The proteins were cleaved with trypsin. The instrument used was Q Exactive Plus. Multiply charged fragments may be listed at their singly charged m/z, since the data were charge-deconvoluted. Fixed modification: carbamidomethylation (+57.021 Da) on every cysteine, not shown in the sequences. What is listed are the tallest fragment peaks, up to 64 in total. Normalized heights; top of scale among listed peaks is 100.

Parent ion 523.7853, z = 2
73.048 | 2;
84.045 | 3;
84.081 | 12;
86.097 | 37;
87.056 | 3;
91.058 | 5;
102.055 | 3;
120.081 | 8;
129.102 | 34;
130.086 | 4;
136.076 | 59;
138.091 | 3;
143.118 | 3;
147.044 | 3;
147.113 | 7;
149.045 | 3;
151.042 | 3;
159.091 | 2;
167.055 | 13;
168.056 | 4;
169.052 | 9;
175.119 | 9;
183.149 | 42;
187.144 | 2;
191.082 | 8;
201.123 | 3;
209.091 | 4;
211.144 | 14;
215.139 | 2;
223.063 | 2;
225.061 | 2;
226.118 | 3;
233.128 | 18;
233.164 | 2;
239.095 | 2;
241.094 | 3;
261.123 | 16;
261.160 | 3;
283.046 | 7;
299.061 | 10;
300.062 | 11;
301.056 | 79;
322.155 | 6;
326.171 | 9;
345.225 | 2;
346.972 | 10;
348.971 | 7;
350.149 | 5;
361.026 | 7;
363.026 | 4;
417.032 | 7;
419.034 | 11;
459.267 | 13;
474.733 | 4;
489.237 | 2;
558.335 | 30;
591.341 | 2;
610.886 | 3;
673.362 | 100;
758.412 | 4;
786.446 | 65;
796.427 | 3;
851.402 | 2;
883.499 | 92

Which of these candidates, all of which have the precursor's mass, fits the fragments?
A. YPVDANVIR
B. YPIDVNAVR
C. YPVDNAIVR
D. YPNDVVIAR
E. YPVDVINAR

B: YPIDVNAVR. The matched b and y ions number 4 for A, 9 for B, 4 for C, 4 for D and 4 for E.

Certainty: 99%
Peaks accounted for:
86.10	L/I immonium
87.06	N immonium
136.08	Y immonium
175.12	y1
183.15	internal PI-CO
211.14	internal PI
233.13	a2
261.12	b2
326.17	internal PID
345.23	y3
459.27	y4
489.24	b4
558.34	y5
673.36	y6
786.45	y7
883.50	y8